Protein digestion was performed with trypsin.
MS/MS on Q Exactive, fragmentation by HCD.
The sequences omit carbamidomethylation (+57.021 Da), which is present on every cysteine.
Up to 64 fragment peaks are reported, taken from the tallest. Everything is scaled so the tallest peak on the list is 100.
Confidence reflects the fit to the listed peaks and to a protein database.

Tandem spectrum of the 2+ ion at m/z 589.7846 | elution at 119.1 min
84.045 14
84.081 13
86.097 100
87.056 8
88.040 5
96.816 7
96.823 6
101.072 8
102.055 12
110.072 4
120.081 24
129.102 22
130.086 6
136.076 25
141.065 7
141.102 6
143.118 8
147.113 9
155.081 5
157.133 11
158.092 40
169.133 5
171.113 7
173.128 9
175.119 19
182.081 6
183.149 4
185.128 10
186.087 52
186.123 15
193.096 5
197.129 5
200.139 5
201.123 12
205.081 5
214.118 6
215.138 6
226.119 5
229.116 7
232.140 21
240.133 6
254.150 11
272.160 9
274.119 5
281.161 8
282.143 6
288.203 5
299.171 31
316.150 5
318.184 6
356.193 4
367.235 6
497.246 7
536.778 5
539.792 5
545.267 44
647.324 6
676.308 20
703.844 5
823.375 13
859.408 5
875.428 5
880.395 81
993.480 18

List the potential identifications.
NAIGFMPTDGR (0.99)

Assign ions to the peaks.
86.097: Imm-L/I; 87.056: a(1); 88.040: Imm-D; 120.081: Imm-F; 143.118: internal-IG-28; 157.133: internal-AI-28; 158.092: a(2); 171.113: internal-IG; 175.119: y(1); 185.128: internal-AI; 186.087: b(2); 232.140: y(2); 281.161: b(3)-18; 282.143: b(3)-17; 299.171: b(3); 356.193: b(4); 497.246: y(9)^2; 545.267: y(5); 676.308: y(6); 823.375: y(7); 880.395: y(8); 993.480: y(9)